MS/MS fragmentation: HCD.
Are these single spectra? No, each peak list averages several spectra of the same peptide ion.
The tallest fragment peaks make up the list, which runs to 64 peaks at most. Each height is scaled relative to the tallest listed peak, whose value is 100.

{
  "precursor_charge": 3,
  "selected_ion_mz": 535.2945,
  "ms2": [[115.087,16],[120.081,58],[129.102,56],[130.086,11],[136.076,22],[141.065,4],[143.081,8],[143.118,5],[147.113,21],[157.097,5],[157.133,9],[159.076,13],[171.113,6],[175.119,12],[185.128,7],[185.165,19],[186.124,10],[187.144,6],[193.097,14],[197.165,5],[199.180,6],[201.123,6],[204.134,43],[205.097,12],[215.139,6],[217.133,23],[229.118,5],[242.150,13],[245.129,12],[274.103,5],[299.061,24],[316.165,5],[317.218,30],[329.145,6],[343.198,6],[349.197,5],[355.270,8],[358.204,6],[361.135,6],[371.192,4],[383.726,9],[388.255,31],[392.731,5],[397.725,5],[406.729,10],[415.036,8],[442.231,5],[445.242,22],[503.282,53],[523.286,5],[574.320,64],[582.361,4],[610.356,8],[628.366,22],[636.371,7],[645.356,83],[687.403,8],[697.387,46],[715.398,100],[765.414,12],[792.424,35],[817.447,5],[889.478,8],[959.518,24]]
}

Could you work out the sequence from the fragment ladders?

Precursor m/z 535.2945 at 3+ works out to 1602.862 Da neutral mass.

Starting from water plus a proton (19.018), the y series reads from the C-terminus:
y1 147.113: +128.095 = K
y2 204.134: +57.021 = G
y3 317.218: +113.084 = L/I
y4 388.255: +71.037 = A
y5 503.282: +115.027 = perhaps D
y6 574.320: +71.038 = A
y7 645.356: +71.036 = A
y8 792.424: +147.068 = F
y9 889.478: +97.054 = P
Beyond the last y ion, up to the whole peptide (MH+): 714.39 = residues not identified by this step

Start at 1.007 (a proton) and follow the b series from the N-terminus:
b 355.270: +354.263 = residues not identified by this step
b 628.366: +273.096 = a gap that may be S + W (this step gives no order)
b 715.398: +87.032 = S
b 959.518: +244.120 = a gap that may be F + P, or L/I + M (this step gives no order)

What the steps support is <gap 354.263><gap 273.096>SPFAA<gap 115.027>ALGK; they leave the rest open. Any L could be I.

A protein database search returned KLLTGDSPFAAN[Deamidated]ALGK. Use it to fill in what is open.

354.263 Da is KLL, whose residues add up to 354.263.
273.096 Da is TGD, whose residues add up to 273.096.
115.027 Da is N[Deamidated], whose residues add up to 115.027.
Calculated mass 1602.862 Da; observed 1602.862 Da.

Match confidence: confident
Explained peaks: [(115.087, "internal-AA-CO"), (120.081, "F immonium"), (129.102, "y(1)-H2O"), (130.086, "y(1)-NH3"), (141.065, "internal-TG-H2O"), (143.081, "internal-AA"), (143.118, "internal-LG-CO"), (147.113, "y(1)"), (157.133, "internal-AL-CO"), (159.076, "internal-TG"), (171.113, "internal-LG"), (185.128, "internal-AL"), (186.124, "y(2)-H2O"), (187.144, "internal-LT-CO"), (204.134, "y(2)"), (215.139, "internal-LT"), (217.133, "internal-PF-CO"), (242.150, "internal-ALG"), (245.129, "internal-PF"), (274.103, "internal-TGD"), (316.165, "internal-PFA"), (317.218, "y(3)"), (329.145, "internal-AAN[Deamidated]A"), (349.197, "b(7)-H2O 2+"), (355.270, "b(3)"), (358.204, "b(7) 2+"), (361.135, "internal-TGDS"), (371.192, "internal-AN[Deamidated]AL"), (388.255, "y(4)"), (397.725, "b(8)-H2O 2+"), (406.729, "b(8) 2+"), (445.242, "y(9) 2+"), (503.282, "y(5)"), (574.320, "y(6)"), (610.356, "b(6)-H2O"), (628.366, "b(6)"), (645.356, "y(7)"), (687.403, "a(7)"), (697.387, "b(7)-H2O"), (715.398, "b(7)"), (792.424, "y(8)"), (889.478, "y(9)"), (959.518, "b(9)")]